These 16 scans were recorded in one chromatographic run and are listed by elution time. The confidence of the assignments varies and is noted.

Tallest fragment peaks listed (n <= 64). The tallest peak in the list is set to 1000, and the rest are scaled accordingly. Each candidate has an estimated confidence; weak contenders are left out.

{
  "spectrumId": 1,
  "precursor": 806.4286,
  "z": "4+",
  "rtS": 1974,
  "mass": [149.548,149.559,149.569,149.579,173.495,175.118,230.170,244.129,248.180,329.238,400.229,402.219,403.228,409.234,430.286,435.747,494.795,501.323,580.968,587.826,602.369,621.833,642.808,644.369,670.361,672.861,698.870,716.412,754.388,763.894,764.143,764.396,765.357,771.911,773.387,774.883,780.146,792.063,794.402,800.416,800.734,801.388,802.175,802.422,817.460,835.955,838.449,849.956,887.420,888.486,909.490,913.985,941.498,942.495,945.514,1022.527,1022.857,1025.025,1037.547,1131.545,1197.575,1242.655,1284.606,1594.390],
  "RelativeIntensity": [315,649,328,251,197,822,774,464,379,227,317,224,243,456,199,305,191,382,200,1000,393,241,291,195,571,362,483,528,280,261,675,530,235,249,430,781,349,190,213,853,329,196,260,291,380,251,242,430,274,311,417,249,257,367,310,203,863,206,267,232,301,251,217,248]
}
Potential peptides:
* [+229.1629]-GDTGAK[+229.1629]GEP[+15.9949]GPTGVQGPP[+15.9949]GPAGEEGK[+229.1629]R (0.35)
What each peak is: y1 (175.118), intact tag (230.170), b2 (402.219), b6(2+) (494.795), b8(2+) (587.826), y10(2+) (621.833), y11(2+) (670.361), b10(2+) (672.861), y12(2+) (698.870), y13-17(2+) (754.388), b12(2+) (771.911), b13(2+) (800.416), prec-17(4+) (802.175), prec-17(4+) 13C (802.422), b14(2+) (849.956), b15(2+) (913.985), b16(2+) (942.495), y19(2+) (1025.025), y10 (1242.655)

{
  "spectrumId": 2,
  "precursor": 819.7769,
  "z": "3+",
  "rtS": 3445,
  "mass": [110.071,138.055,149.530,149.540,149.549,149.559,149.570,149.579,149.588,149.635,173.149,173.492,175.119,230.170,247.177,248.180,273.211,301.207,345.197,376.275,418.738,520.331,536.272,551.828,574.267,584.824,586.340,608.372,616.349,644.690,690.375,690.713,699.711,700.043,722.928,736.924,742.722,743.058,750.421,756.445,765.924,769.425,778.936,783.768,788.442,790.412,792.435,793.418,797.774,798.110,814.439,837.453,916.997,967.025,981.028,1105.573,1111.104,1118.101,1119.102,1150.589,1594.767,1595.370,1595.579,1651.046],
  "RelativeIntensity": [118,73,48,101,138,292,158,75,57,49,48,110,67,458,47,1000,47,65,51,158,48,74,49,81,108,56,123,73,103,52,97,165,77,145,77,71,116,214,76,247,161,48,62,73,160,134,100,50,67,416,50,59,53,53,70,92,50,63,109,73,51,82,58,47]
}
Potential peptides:
* [+229.1629]-AISDK[+229.1629]ELQEM[+15.9949]STEGSK[+229.1629] at M+1 (0.90)
Molecular formula: C95[13C]12H181N22[15N]3O37S
What each peak is: intact tag (230.170), a1 (273.211), b1 (301.207), y1 (376.275), y3 (520.331), b6(2+) (551.828), b7(2+) (608.372), b4 (616.349), b9(2+) (736.924), y5 (750.421), prec-64(3+) (798.110), y6 (837.453)

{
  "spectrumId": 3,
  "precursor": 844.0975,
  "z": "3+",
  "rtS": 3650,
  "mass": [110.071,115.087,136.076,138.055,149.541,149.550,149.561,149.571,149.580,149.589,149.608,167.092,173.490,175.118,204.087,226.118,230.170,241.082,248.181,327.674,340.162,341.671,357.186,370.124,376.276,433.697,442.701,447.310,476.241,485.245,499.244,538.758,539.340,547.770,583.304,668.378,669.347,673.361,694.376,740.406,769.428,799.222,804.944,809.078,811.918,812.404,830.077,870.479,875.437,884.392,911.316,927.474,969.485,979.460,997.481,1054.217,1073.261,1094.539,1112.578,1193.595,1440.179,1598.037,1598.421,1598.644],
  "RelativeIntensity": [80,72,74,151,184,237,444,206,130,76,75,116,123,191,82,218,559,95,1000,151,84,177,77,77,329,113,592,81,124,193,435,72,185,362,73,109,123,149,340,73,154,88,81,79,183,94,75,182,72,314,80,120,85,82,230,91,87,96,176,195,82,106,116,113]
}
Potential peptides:
* [+229.1629]-EEH[+57.0215]SDLPVPQNQTTEYK[+229.1629] (0.70)
What each peak is: Imm-H (110.071), Imm-Y (136.076), intact tag (230.170), internal-PQN (340.162), b3(2+) (341.671), y1 (376.276), b5-18(2+) (433.697), b5(2+) (442.701), b6(2+) (499.244), b7-18(2+) (538.758), y2 (539.340), b7(2+) (547.770), y3 (668.378), y9(2+) (669.347), y4 (769.428), y5 (870.479), b5 (884.392), a6 (969.485), b6-18 (979.460), b6 (997.481), b7 (1094.539), y7 (1112.578), b8 (1193.595)

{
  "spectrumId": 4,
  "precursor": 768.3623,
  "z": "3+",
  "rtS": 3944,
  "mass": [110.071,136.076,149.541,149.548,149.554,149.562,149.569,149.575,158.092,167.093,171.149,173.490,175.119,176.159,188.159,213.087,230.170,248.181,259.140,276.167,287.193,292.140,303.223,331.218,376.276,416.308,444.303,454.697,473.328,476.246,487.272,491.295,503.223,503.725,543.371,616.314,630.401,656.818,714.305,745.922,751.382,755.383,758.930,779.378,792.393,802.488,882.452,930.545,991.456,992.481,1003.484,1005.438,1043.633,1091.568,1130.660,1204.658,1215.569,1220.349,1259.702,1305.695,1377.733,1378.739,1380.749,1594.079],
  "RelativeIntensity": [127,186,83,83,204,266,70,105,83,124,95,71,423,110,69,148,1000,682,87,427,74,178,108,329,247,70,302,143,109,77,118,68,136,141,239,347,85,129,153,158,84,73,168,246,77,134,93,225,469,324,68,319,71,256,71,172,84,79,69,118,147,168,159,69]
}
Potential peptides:
* [+229.1629]-GAEEYPDPPIPH[+57.0215]SYSSDR (0.90)
Molecular formula: C98[13C]4H148N25[15N]O35
What each peak is: Imm-H (110.071), Imm-Y (136.076), y1-17 (158.092), y1 (175.119), intact tag (230.170), b1 (287.193), y7(2+) (454.697), b3 (487.272), y8(2+) (503.223), y8(2+) 13C (503.725), b4 (616.314), y11(2+) (656.818), y6 (714.305), a5 (751.382), b5 (779.378), b7 (991.456), y8 (1005.438), y10 (1215.569)

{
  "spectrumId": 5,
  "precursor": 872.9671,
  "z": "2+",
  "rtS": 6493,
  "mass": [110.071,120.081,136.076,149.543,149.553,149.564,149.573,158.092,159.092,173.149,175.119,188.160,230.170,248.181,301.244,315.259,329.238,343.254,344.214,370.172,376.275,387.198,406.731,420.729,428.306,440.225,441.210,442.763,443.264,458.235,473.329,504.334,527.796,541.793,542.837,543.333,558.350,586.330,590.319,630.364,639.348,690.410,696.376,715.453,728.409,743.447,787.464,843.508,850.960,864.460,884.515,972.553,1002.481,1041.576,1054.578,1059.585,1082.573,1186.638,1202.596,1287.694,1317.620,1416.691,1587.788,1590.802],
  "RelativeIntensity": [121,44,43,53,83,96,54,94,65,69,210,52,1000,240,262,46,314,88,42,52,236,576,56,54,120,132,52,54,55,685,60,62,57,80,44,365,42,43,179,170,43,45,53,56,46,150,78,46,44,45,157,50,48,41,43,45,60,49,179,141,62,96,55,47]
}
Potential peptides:
* [+229.1629]-VVDSLQTSLDAE[-18.0106]TR (0.85)
Molecular formula: C71[13C]4H126N19[15N]O27
What each peak is: y1-17 (158.092), y1 (175.119), intact tag (230.170), a1 (301.244), b1 (329.238), y3-17 (370.172), y3 (387.198), b2 (428.306), y4-18 (440.225), y4-17 (441.210), y4 (458.235), b3 (543.333), b4 (630.364), a5 (715.453), b5 (743.447), prec-17(2+) (864.460), b7 (972.553), y9 (1002.481), b8-18 (1041.576), b8 (1059.585), y11 (1202.596), b10 (1287.694), y12 (1317.620), y13 (1416.691)

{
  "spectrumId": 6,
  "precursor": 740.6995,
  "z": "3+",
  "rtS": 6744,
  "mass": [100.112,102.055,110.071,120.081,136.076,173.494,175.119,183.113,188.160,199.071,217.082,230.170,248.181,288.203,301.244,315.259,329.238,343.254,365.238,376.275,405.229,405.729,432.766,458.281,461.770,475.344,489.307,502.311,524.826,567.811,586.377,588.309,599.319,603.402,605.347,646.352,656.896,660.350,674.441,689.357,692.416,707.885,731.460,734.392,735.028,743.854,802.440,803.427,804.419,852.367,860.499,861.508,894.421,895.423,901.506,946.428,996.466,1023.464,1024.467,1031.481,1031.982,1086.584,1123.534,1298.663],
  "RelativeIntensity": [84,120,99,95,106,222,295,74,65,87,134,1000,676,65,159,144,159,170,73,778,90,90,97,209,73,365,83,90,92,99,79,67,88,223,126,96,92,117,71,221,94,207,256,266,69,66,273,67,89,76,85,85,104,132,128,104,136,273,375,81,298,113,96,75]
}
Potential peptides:
* [+229.1629]-VEFEC[+57.0215]EVSEEGAQVK[+229.1629] plus a sodium ion in place of a proton (+21.982 Da), site not determined (0.90)
What each peak is: Imm-E (102.055), Imm-F (120.081), intact tag (230.170), a1 (301.244), b1 (329.238), y1 (376.275), b2 (458.281), y2 (475.344), y3-17 (586.377), y9(2+) (599.319), y3 (603.402), b3 (605.347), y4 (674.441), y5 (731.460), b4 (734.392), prec-17(3+) (735.028), y11(2+) (743.854), y6 (860.499), y6 13C (861.508), b5 (894.421), y14(2+) (946.428), b6 (1023.464)

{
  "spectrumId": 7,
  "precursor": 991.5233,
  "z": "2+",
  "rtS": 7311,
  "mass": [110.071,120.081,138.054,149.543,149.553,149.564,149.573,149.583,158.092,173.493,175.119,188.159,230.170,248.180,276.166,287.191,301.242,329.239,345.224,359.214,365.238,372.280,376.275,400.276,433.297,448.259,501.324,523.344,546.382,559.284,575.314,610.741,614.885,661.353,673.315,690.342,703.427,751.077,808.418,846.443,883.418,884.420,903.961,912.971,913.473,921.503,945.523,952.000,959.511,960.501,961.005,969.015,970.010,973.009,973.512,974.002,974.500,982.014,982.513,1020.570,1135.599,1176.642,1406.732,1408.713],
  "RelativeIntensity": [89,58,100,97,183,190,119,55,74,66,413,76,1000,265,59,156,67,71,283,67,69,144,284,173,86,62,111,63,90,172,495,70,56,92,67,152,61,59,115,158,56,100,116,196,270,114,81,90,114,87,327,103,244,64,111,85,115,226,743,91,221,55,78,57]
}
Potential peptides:
* [+229.1629]-GITC[+57.0215]FLVDRDTEGLR at M+1 (0.99)
Molecular formula: C82[13C]4H142N23[15N]O27S
What each peak is: Imm-F (120.081), y1-17 (158.092), y1 (175.119), intact tag (230.170), b1 (287.191), y3 (345.224), a2 (372.280), b2 (400.276), b3 (501.324), y5 (575.314), b4 (661.353), y6-17 (673.315), y6 (690.342), b5 (808.418), y7 (846.443), b14(2+) (903.961), b6 (921.503), prec-18(2+) (982.014), prec-17(2+) (982.513), b7 (1020.570), b8 (1135.599), b10 (1406.732)

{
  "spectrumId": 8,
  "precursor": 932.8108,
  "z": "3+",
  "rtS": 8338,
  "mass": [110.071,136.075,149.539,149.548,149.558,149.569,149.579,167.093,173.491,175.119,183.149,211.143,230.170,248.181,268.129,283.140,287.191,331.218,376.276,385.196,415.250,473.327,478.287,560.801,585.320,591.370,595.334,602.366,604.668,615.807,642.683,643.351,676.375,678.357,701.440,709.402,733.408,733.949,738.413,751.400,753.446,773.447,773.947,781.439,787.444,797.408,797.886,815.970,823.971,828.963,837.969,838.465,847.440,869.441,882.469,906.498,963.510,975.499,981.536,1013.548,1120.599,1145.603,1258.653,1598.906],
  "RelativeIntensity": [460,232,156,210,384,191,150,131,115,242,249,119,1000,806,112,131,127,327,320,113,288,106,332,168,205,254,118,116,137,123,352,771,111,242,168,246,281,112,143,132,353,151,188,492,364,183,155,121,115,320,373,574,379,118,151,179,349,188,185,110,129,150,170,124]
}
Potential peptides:
* [+229.1629]-GQP[+15.9949]GPVGPQGYTGPP[+15.9949]GLQGFP[+15.9949]GLQGR (0.70)
What each peak is: Imm-Y (136.075), y1 (175.119), intact tag (230.170), internal-P[+15.9949]GP (268.129), internal-GPQ (283.140), b1 (287.191), b2 (415.250), b4 (585.320), y6 (643.351), y13(2+) (678.357), a6 (753.446), b6 (781.439), b7 (838.465), y8 (847.440), y9 (975.499), b10 (1120.599), y11 (1145.603), y12 (1258.653)

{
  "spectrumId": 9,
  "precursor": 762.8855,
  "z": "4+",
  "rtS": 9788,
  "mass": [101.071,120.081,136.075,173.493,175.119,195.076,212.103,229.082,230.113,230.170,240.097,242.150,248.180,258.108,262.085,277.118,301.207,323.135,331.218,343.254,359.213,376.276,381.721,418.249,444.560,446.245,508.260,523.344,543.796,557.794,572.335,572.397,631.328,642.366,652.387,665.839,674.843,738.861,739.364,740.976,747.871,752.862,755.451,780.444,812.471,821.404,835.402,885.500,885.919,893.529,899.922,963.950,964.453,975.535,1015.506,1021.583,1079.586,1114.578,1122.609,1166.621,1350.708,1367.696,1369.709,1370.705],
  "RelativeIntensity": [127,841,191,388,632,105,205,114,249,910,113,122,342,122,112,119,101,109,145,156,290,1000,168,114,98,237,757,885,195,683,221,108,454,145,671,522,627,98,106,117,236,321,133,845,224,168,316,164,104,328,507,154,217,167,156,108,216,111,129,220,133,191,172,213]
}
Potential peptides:
* [+229.1629]-RAAAEGSSN[-17.0265]VFSM[+15.9949]FDQTQIQEFK[+229.1629] (0.30)
What each peak is: Imm-Q (101.071), Imm-F (120.081), intact tag (230.170), internal-AEG-18 (240.097), internal-AEG (258.108), y1 (376.276), y4-18(2+) (381.721), y2 (523.344), y3 (652.387), y4 (780.444), y11-18(2+) (821.404), y5 (893.529), b15(2+) (899.922), b16(2+) (963.950), b16(2+) 13C (964.453), y6 (1021.583)

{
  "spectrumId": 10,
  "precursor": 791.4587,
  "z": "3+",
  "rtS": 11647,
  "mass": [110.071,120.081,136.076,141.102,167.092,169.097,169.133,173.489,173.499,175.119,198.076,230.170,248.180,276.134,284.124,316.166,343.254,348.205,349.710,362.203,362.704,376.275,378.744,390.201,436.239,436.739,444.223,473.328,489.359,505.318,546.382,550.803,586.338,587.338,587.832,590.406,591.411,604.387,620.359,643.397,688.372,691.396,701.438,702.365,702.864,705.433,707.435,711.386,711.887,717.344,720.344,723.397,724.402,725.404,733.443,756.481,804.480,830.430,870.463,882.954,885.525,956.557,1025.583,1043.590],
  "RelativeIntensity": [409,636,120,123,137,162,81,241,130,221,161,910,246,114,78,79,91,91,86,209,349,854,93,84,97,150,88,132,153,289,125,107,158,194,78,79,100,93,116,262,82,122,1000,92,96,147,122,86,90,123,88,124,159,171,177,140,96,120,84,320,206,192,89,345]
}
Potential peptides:
* [+229.1629]-VSVQLEASPAFQAIPVEK[+229.1629] at M+1 (0.99)
Molecular formula: C103[13C]8H181N23[15N]2O31
What each peak is: Imm-F (120.081), intact tag (230.170), internal-PAF (316.166), y1 (376.275), internal-PAFQ (444.223), y2 (505.318), y3 (604.387), b4 (643.397), y4 (701.438), b5 (756.481), b6 (885.525), b7 (956.557), b8-18 (1025.583), b8 (1043.590)

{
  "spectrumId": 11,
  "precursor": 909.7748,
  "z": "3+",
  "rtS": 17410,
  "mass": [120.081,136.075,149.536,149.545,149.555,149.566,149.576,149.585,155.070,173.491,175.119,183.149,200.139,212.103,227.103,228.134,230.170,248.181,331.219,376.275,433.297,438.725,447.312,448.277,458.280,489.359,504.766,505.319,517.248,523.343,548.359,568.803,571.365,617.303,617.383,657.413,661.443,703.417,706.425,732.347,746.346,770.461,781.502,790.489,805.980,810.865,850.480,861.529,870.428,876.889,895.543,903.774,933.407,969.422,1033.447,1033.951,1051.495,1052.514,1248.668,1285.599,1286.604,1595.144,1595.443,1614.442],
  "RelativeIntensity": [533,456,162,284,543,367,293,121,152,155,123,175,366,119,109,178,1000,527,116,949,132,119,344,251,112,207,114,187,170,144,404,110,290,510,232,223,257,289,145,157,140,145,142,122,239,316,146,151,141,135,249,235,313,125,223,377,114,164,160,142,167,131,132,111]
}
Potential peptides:
* [+229.1629]-EMTERLEDEEEMN[+0.9840]AELTAK[+229.1629] (0.40)
What each peak is: intact tag (230.170), a1 (331.219), y1 (376.275), b5(2+) (438.725), y2 (447.312), y3 (548.359), b8(2+) (617.303), y4 (661.443), b10(2+) (746.346), y5 (790.489), b11(2+) (810.865), y6 (861.529), prec-18(3+) (903.774), b14(2+) (969.422), b15(2+) (1033.951)

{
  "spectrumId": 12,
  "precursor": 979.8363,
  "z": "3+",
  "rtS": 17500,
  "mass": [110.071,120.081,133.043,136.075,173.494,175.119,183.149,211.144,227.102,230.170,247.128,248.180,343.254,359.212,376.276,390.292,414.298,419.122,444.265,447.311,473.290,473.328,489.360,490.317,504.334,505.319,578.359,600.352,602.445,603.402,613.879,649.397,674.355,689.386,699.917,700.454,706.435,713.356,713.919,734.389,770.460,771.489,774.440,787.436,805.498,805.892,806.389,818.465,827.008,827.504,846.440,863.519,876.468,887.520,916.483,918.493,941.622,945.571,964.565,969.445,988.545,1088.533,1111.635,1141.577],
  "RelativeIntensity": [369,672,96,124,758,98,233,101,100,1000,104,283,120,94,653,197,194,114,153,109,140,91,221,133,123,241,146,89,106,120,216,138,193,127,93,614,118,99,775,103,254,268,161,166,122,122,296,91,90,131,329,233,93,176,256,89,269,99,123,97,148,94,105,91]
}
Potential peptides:
* [+229.1629]-SDIEIEN[+0.9840]GFFSENIFTYPLNK[+229.1629] at M+1 (0.90)
Molecular formula: C130[13C]8H204N26[15N]2O42
What each peak is: Imm-F (120.081), Imm-Y (136.075), intact tag (230.170), y1 (376.276), y2-17 (473.290), y2 (490.317), y3 (603.402), b4 (674.355), y4 (700.454), b5 (787.436), y5 (863.519), b6 (916.483), y6 (964.565), b8 (1088.533), y7 (1111.635)

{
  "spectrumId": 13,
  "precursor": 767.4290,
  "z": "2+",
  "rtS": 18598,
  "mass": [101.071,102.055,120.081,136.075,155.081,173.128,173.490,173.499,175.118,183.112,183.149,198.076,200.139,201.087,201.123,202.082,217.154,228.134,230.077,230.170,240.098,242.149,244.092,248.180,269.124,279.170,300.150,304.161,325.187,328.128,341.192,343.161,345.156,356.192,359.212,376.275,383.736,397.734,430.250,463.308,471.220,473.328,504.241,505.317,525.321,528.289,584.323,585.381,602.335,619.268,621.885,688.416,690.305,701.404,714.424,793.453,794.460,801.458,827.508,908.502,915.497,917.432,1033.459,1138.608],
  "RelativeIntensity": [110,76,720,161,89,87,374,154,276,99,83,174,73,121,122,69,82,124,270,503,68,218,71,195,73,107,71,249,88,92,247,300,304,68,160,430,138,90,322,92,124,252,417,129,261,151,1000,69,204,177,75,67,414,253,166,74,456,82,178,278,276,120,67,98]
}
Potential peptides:
* [+229.1629]-EAPGPINFTVFL (0.99)
Molecular formula: C71[13C]4H113N14[15N]O19
What each peak is: Imm-E (102.055), Imm-F (120.081), intact tag (230.170), y2 (279.170), internal-PIN (325.187), b1 (359.212), b2 (430.250), b4 (584.323), b6 (794.460), b7 (908.502), b9-18 (1138.608)

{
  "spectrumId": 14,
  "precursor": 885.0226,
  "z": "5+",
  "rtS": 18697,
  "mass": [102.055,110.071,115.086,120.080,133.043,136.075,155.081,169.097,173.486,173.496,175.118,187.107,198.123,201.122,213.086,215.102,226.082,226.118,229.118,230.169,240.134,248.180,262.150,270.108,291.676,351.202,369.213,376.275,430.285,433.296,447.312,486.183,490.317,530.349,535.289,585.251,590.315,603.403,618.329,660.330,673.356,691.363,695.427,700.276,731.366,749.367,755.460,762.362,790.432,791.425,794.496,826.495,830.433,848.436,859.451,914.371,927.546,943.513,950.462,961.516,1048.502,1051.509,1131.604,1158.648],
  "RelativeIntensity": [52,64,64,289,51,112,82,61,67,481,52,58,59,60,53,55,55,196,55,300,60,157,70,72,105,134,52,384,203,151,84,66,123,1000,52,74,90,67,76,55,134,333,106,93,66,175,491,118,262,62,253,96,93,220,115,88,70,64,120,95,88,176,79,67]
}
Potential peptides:
* [+229.1629]-VTC[+57.0215]TVC[+57.0215]TPDGSEVDVDVVENEDGTFDIFYTAPQPGK[+229.1629] at M+1 (0.85)
Molecular formula: C186[13C]8H297N43[15N]2O68S2
What each peak is: Imm-E (102.055), Imm-F (120.080), Imm-C(cam) (133.043), Imm-Y (136.075), internal-PG (155.081), internal-AP (169.097), internal-VD-28 (187.107), internal-PQ-28 (198.123), internal-TV (201.122), internal-PD (213.086), internal-VD (215.102), internal-PQ (226.118), internal-EV (229.118), intact tag (230.169), internal-PDG (270.108), y1 (376.275), b2 (430.285), y2 (433.296), internal-PDGSE (486.183), y3 (530.349), internal-PDGSEV (585.251), b3 (590.315), b4-18 (673.356), b4 (691.363), y5 (755.460), b5 (790.432), y6 (826.495), y7 (927.546), b6 (950.462), b7 (1051.509)

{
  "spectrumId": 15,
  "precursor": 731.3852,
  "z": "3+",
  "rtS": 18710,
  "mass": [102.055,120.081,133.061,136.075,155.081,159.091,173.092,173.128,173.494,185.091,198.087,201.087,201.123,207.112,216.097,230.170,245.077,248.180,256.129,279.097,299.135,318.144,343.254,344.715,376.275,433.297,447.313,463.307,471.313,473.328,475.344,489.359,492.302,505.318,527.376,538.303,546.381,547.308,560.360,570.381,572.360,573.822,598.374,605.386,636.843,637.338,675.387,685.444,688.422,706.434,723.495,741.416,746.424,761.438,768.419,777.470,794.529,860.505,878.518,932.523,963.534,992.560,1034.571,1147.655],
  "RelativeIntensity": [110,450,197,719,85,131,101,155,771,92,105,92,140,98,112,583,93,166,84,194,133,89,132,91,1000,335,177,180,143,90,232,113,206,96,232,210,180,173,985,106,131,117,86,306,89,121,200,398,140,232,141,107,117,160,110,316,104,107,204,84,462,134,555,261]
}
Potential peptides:
* [+229.1629]-YVITATNTAGSFVAYATVN (0.90)
Molecular formula: C97[13C]4H155N22[15N]O31
What each peak is: Imm-F (120.081), y1 (133.061), Imm-Y (136.075), internal-AGS-18 (198.087), internal-AGS (216.097), intact tag (230.170), b2 (492.302), b3 (605.386), b4-18 (688.422), b4 (706.434), b5 (777.470), b6-18 (860.505), b6 (878.518), b7 (992.560)

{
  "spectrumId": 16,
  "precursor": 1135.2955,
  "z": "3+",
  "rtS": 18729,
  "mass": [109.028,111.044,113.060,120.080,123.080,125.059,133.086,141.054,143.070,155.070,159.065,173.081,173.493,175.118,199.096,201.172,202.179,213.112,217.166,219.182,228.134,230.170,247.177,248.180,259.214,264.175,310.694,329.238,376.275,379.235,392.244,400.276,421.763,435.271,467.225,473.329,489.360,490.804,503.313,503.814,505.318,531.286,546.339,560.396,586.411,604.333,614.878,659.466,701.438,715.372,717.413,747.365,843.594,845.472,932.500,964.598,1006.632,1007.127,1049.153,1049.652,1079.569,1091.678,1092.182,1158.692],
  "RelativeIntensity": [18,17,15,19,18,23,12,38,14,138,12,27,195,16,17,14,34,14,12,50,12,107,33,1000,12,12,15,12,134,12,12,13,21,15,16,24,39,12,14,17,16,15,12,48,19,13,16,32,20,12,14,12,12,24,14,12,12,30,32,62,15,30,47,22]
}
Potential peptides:
* [+229.1629]-VAGM[+15.9949]LQSFQGNDVAAIAGGLVDAEALVALK[+229.1629] at M+1 (0.90)
Molecular formula: C145[13C]8H254N36[15N]2O46S
What each peak is: Imm-F (120.080), intact tag (230.170), b1 (329.238), y1 (376.275), b2 (400.276), y2 (489.360), y3 (560.396), b4 (604.333), y4 (659.466), b5 (717.413), y6 (843.594), b6 (845.472), b7 (932.500), b8 (1079.569), y9 (1158.692)

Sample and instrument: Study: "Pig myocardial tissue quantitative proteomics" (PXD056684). This sample is of Sus scrofa domesticus origin. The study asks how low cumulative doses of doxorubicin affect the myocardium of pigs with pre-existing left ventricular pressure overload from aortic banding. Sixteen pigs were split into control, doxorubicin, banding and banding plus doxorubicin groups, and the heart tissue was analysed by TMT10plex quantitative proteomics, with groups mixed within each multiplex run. Recorded for this sample: strain: Large White; material: myocardial tissue. Digestion protease: trypsin. Peptides were fragmented with HCD and the spectra were recorded on Orbitrap Fusion.